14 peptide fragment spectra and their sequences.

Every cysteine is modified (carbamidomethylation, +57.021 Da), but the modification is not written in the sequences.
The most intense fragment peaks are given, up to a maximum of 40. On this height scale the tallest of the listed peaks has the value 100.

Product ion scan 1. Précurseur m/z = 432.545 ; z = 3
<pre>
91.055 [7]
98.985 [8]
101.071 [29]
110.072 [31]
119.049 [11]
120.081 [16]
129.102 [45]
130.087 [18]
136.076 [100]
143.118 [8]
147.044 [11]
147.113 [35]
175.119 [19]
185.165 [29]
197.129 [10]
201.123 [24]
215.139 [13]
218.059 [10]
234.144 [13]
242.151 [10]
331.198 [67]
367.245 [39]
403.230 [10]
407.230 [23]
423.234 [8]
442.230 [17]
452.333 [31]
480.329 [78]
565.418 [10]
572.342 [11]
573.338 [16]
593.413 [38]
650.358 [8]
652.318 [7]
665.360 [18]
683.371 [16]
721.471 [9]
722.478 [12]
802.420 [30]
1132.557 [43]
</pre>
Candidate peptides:
1) YGCLHEIFTR | very high
Protein's organism: Nematostella vectensis
Matched peaks:
175.119	y1
423.234	y3
665.360	y5
802.420	y6
1132.557	y9
110.072	imm(H)
120.081	imm(F)
136.076	imm(Y)

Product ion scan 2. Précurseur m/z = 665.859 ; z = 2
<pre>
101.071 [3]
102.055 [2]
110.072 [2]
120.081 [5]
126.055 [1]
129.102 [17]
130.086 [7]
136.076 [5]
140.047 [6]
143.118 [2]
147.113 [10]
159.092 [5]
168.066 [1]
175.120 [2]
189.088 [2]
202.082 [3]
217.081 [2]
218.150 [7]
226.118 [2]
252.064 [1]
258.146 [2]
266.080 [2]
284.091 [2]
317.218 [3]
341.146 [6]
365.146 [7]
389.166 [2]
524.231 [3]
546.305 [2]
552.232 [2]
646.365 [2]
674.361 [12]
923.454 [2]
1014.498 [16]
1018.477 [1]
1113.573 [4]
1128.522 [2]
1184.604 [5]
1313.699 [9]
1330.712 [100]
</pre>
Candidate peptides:
1) REIFQPQDVAK | very high
Matched peaks:
147.113	y1
218.150	y2
317.218	y3
546.305	b4
674.361	b5
1014.498	b8
1113.573	b9
1184.604	b10
129.102	y1-18
130.086	y1-17
646.365	a5
1330.712	precursor
341.146	PQD internal
101.071	imm(Q)
102.055	imm(E)
120.081	imm(F)

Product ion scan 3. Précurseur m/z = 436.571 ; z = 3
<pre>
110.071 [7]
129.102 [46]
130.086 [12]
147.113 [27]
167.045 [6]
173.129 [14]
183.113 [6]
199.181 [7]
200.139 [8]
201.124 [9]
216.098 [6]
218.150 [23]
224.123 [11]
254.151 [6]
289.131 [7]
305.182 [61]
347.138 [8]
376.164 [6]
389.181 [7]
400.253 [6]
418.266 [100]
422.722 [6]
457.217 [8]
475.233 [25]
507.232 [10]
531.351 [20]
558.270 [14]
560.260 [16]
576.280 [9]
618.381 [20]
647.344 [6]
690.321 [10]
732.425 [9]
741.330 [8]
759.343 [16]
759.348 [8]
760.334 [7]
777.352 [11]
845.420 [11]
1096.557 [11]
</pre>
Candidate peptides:
1) KCSVTNSIISAK | very high
Protein's organism: Nematostella vectensis
Matched peaks:
147.113	y1
218.150	y2
305.182	y3
418.266	y4
531.351	y5
618.381	y6
732.425	y7
289.131	b2
376.164	b3
475.233	b4
576.280	b5
690.321	b6
777.352	b7
389.181	b7^2+
129.102	y1-18
130.086	y1-17
200.139	y2-18
201.124	y2-17
400.253	y4-18
558.270	b5-18
759.348	b7-18
760.334	b7-17
216.098	TN internal
347.138	CSV internal

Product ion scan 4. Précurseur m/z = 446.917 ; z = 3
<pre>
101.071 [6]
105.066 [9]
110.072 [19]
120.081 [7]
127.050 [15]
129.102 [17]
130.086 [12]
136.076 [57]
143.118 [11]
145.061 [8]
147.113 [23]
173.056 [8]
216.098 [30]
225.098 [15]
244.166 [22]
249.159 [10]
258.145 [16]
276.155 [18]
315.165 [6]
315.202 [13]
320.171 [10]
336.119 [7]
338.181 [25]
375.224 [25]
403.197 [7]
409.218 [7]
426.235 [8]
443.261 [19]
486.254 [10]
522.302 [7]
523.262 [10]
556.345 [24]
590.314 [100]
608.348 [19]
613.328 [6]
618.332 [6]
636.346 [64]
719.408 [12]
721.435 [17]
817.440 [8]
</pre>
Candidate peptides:
1) ISHLAGGISQVEK | very high
Protein's organism: Nematostella vectensis
Matched peaks:
147.113	y1
276.155	y2
375.224	y3
590.314	y5
817.440	y8
613.328	y12^2+
338.181	b3
522.302	b5
636.346	b7
129.102	y1-18
130.086	y1-17
258.145	y2-18
486.254	y4-17
320.171	b3-18
618.332	b7-18
608.348	a7
216.098	SQ internal
225.098	SH internal
315.165	SQV internal
409.218	SHLA internal
101.071	imm(Q)
110.072	imm(H)

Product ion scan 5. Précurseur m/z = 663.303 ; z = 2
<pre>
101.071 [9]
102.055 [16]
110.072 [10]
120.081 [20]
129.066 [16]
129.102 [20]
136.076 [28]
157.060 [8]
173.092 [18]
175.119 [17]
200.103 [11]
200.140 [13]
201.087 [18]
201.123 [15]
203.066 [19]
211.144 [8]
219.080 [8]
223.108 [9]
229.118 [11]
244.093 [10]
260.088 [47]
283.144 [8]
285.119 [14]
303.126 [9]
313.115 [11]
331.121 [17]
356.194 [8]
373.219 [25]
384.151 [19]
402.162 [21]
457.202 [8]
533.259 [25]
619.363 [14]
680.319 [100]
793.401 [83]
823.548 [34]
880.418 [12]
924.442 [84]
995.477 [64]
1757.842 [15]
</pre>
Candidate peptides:
1) SDGAAMIFCPTR | very high
Matched peaks:
175.119	y1
373.219	y3
680.319	y5
793.401	y6
924.442	y7
995.477	y8
203.066	b2
260.088	b3
331.121	b4
402.162	b5
356.194	y3-17
313.115	b4-18
384.151	b5-18
101.071	GA-28 internal
129.066	GA internal
200.103	GAA internal
244.093	DGA internal
120.081	imm(F)

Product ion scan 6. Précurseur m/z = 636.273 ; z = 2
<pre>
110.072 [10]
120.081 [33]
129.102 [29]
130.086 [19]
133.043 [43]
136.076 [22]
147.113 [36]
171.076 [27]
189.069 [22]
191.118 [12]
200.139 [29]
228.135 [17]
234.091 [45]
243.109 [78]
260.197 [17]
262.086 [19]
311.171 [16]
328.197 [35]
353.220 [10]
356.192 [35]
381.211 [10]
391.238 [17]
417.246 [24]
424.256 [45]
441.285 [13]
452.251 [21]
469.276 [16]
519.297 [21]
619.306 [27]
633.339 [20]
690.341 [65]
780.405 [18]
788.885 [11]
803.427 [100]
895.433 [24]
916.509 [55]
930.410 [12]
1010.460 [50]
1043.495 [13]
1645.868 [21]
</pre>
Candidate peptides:
1) CTDDFNGAMLK | very high
Protein's organism: Nematostella vectensis
Matched peaks:
147.113	y1
260.197	y2
391.238	y3
519.297	y5
633.339	y6
780.405	y7
895.433	y8
1010.460	y9
262.086	b2
129.102	y1-18
130.086	y1-17
133.043	a1
234.091	a2
243.109	NGA internal
120.081	imm(F)

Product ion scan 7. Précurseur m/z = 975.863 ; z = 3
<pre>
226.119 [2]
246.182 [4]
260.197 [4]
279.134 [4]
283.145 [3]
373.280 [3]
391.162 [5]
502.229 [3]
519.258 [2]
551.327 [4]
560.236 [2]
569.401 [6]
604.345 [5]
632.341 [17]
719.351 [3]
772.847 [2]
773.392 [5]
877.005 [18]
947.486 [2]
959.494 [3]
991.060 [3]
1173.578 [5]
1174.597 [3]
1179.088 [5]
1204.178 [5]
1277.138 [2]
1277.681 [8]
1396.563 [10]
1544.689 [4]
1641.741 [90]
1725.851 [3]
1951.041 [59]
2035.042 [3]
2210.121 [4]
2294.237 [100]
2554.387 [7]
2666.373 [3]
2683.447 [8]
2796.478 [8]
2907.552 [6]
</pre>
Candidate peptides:
1) KNEFIPTDLDIRPAPGETSQFPVLIK | high
Protein's organism: Nematostella vectensis
Matched peaks:
260.197	y2
373.280	y3
569.401	y5
877.005	y16^2+
991.060	y18^2+
2294.237	y21
1204.178	y22^2+
2554.387	y23
1277.681	y23^2+
2683.447	y24
519.258	b4
632.341	b5
1173.578	b10
947.486	b17^2+
2210.121	b20
1179.088	b21^2+
1277.138	b23^2+
2666.373	b24
226.119	b2-17
502.229	b4-17
604.345	a5
391.162	NEF internal

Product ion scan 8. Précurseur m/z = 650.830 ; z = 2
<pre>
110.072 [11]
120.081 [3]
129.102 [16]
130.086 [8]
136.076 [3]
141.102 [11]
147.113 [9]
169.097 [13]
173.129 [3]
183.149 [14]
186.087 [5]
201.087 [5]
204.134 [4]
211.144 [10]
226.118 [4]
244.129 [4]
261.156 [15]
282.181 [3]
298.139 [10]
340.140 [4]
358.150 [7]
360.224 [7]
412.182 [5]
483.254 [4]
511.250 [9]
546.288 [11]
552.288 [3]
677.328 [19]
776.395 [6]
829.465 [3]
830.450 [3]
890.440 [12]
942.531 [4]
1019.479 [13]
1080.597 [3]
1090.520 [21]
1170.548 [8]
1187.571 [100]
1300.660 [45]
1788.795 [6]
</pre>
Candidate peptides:
1) IPAENVMGEVNK | very high
Protein's organism: Nematostella vectensis
Matched peaks:
147.113	y1
261.156	y2
360.224	y3
546.288	y5
677.328	y6
776.395	y7
890.440	y8
1019.479	y9
1090.520	y10
1187.571	y11
211.144	b2
282.181	b3
129.102	y1-18
130.086	y1-17
244.129	y2-17
1170.548	y11-17
183.149	a2
1300.660	precursor
141.102	PA-28 internal
169.097	PA internal
201.087	AE internal
298.139	PAE internal
412.182	PAEN internal
511.250	PAENV internal

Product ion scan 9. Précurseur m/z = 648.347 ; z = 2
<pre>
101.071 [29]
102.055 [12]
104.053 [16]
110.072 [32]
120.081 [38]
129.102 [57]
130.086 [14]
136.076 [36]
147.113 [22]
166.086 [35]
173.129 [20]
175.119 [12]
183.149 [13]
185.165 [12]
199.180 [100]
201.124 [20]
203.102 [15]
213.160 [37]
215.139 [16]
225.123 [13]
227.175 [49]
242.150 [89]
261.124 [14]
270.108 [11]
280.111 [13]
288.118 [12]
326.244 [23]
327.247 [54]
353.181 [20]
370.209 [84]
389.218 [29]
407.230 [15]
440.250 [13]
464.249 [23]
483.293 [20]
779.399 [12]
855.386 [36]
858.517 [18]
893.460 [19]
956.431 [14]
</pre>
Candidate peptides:
1) LIITPDEGFYK | high
Matched peaks:
147.113	y1
855.386	y7
956.431	y8
227.175	b2
129.102	y1-18
130.086	y1-17
199.180	a2
102.055	imm(E)
120.081	imm(F)
136.076	imm(Y)

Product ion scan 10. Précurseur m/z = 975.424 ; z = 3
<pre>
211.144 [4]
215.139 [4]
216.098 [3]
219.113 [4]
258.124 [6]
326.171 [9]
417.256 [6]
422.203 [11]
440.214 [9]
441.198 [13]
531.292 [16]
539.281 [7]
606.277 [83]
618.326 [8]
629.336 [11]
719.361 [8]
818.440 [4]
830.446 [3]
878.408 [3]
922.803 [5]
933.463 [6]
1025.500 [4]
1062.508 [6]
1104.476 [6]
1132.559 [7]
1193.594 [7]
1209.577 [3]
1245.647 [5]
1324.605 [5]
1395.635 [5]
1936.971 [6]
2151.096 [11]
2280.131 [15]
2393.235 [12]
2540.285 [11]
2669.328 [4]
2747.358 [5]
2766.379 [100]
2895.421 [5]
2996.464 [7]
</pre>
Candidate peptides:
1) MVINAMNSGADMYMADFEDSLSPTWK | high
Protein's organism: Nematostella vectensis
Matched peaks:
531.292	y4
618.326	y5
818.440	y7
933.463	y8
1062.508	y9
1209.577	y10
1324.605	y11
1395.635	y12
1104.476	b11

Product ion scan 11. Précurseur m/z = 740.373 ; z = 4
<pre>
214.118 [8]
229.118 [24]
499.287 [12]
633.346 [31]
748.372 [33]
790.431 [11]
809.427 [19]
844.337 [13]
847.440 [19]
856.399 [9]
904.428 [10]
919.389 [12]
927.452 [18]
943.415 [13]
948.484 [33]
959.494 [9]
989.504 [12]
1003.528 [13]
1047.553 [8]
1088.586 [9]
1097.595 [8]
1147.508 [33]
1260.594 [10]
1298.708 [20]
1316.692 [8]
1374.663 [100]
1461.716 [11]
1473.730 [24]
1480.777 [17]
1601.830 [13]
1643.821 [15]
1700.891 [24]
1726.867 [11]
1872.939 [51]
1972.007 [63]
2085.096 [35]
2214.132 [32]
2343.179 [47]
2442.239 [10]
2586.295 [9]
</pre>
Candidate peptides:
1) LDGSGSVEEIVGDVKVPDDVTVDWSGRK | very high
Protein's organism: Nematostella vectensis
Matched peaks:
633.346	y5
748.372	y6
847.440	y7
948.484	y8
1047.553	y9
1374.663	y12
1473.730	y13
1601.830	y14
1700.891	y15
1872.939	y17
1972.007	y18
2085.096	y19
2214.132	y20
2343.179	y21
2442.239	y22
2586.295	y24
229.118	b2
1260.594	y11-17

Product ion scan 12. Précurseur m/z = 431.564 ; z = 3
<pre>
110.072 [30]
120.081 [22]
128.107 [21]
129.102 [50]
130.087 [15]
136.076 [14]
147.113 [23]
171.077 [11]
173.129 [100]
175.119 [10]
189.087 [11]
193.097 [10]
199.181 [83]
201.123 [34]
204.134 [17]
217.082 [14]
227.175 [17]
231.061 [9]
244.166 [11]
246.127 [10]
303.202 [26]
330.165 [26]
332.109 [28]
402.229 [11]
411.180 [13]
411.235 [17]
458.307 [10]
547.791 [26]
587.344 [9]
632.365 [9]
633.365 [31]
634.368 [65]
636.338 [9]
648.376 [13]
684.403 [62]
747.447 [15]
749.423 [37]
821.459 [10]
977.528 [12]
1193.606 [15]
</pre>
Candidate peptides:
1) VTDDLTEMLKK | very high
Protein's organism: Nematostella vectensis
Matched peaks:
147.113	y1
648.376	y5
749.423	y6
977.528	y8
1193.606	y10
201.123	b2
129.102	y1-18
130.087	y1-17
173.129	a2
330.165	DLT internal
332.109	TDD internal

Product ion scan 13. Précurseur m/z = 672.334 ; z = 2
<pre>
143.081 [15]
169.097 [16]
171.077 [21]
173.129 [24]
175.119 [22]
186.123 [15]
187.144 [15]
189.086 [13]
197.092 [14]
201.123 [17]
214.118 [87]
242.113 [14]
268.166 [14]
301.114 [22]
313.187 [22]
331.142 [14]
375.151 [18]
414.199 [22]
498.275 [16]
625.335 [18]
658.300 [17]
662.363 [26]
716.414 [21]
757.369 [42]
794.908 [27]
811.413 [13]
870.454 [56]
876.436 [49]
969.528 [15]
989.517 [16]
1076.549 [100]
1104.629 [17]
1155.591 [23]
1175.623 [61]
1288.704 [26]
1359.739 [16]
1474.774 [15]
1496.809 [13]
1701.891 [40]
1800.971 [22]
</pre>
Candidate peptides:
1) STADVIVCFGFK | very high
Protein's organism: Nematostella vectensis
Matched peaks:
498.275	y4
658.300	y5
757.369	y6
870.454	y7
969.528	y8
1155.591	y10
189.086	b2
375.151	b4
171.077	b2-18
242.113	b3-18

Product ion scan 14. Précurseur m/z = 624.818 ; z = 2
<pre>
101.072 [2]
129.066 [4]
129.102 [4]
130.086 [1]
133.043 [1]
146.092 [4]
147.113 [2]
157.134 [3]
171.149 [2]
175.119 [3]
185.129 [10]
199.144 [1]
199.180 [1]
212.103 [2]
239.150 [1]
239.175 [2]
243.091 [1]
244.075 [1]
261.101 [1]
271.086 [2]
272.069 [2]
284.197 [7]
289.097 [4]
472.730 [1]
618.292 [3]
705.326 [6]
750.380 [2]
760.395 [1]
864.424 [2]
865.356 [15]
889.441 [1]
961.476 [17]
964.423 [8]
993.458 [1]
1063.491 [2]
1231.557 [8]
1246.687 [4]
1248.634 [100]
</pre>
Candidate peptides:
1) VREFVEENAR | high
Protein's organism: Nematostella vectensis
Matched peaks:
175.119	y1
618.292	y5
864.424	y7
993.458	y8
760.395	b6
889.441	b7
239.150	b2-17
1248.634	precursor

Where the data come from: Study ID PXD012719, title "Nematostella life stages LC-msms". The biological material was derived from Nematostella vectensis. The digest was prepared with trypsin. Analysis was carried out on Q Exactive. These are deconvoluted peaks, so an ion of higher charge, the precursor included, can appear at its 1+ m/z.